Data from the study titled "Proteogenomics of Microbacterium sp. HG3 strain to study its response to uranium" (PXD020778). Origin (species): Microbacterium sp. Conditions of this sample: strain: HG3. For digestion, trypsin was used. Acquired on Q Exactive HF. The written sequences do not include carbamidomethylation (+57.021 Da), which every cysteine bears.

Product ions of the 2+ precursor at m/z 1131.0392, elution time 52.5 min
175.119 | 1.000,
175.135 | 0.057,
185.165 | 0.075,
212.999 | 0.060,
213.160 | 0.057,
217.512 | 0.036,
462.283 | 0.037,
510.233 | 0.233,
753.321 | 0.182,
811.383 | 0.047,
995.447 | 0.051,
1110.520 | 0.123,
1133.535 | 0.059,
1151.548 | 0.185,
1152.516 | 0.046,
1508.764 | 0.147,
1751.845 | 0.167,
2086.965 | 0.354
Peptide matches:
- IVEEGGPELADRLENEGYDR	very likely, 90%
Mods: none; Theoretical neutral mass: 2260.0608 Da; Intensity explained: 88%; From protein: Fe-S cluster assembly ATPase SufC (sufC, A0ACD4BAN6); Stretches of unproven order: I1-V2, E3-E8, L9-D11, L13-E14, N15-E16, G17-D19
Assignments: 175.119 y(1); 510.233 y(4); 753.321 y(6); 995.447 y(8); 1151.548 y(9); 213.160 b(2); 811.383 b(8); 1508.764 b(14); 1751.845 b(16); 2086.965 b(19); 1133.535 y(9)-H2O; 185.165 a(2)